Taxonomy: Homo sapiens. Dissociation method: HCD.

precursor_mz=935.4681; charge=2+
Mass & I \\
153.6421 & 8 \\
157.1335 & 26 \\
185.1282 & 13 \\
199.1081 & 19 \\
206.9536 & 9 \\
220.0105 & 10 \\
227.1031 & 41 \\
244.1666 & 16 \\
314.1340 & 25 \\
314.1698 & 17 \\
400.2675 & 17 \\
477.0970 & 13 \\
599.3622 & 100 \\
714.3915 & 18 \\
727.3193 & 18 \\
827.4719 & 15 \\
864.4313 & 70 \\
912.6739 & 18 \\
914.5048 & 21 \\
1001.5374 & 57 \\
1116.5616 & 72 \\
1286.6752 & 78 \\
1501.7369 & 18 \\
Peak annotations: y2+ +PK 244.1666 | y3+ +R 400.2675 | y6+ +GAA 599.3622 | y7+ +D 714.3915 | y8+ +L 827.4719 | y9+ +S 914.5048 | y10+ +S 1001.5374 | y11+ +D 1116.5616 | y13+ +GL 1286.6752 | y17++ 864.4313 | int(PE-CO) 199.1081 | int(PE) 227.1031 | int(PES) 314.1340
Peptide matches:
* AAPESQGLDSSLDGAARPK | near certain, 99%
Precursor error: -0.6 ppm | Intensity explained: 79% | Bond coverage: 10 of 18 | From protein: Transcription factor Sp6 (SP6, Q3SY56) | Taxon: Homo sapiens | Neutral mass: 1868.922 Da | Order taken from the database: P3-Q6, G7-L8, G14-A16, P18-K19